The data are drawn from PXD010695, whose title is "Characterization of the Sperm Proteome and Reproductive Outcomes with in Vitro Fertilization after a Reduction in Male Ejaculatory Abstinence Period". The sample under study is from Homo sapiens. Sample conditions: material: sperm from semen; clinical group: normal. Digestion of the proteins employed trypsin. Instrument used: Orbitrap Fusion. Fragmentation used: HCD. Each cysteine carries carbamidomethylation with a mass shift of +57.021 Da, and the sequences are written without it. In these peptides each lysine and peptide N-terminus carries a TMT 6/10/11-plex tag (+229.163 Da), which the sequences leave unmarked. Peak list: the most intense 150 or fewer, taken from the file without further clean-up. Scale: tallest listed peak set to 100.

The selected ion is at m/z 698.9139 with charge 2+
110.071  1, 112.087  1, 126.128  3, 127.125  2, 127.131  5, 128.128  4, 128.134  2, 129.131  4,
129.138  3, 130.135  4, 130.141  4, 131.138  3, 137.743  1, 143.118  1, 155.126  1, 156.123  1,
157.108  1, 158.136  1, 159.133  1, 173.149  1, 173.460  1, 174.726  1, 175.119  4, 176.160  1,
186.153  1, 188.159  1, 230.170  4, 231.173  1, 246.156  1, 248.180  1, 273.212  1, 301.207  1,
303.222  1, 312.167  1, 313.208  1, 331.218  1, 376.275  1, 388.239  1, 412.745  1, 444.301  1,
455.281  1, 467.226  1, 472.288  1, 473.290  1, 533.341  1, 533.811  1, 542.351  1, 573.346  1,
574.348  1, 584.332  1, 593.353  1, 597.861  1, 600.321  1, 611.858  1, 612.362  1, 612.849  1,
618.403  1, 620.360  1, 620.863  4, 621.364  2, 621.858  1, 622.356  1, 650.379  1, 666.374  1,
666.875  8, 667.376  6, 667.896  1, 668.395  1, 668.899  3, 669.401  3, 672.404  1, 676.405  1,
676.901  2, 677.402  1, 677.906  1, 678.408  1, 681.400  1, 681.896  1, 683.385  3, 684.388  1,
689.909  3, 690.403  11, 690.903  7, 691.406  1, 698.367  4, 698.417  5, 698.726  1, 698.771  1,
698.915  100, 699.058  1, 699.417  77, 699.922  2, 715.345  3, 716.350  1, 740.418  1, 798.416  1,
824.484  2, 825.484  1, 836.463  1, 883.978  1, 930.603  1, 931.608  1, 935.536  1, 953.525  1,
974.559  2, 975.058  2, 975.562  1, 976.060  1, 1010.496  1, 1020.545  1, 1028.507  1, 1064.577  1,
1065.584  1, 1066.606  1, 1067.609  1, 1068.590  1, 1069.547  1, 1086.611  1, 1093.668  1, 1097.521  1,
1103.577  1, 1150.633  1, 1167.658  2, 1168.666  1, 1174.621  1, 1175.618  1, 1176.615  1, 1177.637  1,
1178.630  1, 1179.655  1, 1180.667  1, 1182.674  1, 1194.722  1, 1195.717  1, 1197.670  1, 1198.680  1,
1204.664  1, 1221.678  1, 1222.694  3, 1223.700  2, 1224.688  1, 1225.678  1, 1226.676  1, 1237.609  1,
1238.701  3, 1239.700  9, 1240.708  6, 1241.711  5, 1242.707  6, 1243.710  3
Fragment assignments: y(1) 175.119 | y(3) 467.226 | y(4) 824.484 | y(4)++ 412.745 | y(5) 953.525 | y(6) 1066.606 | y(6)++ 533.811 | b(1) 331.218 | b(2) 444.301 | b(3) 573.346 | b(4) 930.603 | b(5) 1093.668 | b(6)++ 611.858 | y(1)-H2O 157.108 | a(1) 303.222 | precursor-H2O++ 689.909 | precursor-NH3++ 690.403 | precursor++ 698.915 | imm R-NH3 112.087 | cleaved tag 230.170 | reporter ion 126.128 | reporter ion 127.125 | reporter ion 127.131 | reporter ion 128.128 | reporter ion 128.134 | reporter ion 129.131 | reporter ion 129.138 | reporter ion 130.135 | reporter ion 130.141 | reporter ion 131.138 | cleaved tag M+1 231.173 | b(3) M+1 574.348 | b(6)++ M+1 612.362 | precursor-NH3++ M+1 690.903 | precursor-NH3++ M+2 691.406 | precursor++ M+1 699.417 | precursor++ M+2 699.922 | y(4) M+1 825.484 | b(4) M+1 931.608 | y(6) M+1 1067.609
Peptide call: TLEKYER
Estimated probability: 99%
Other possibilities: none in contention
Intensity explained: 67% | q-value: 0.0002 | Observed mass: 1395.813 Da | Order not fixed by the main ion series: none
Probable co-eluting peptide: ASPDDPSGLPGR [z=2] - b(2) 388.239 | b(4) 600.321 | y(7) 683.385 | b(5) 715.345 | y(10) 1010.496 | y(11) 1097.521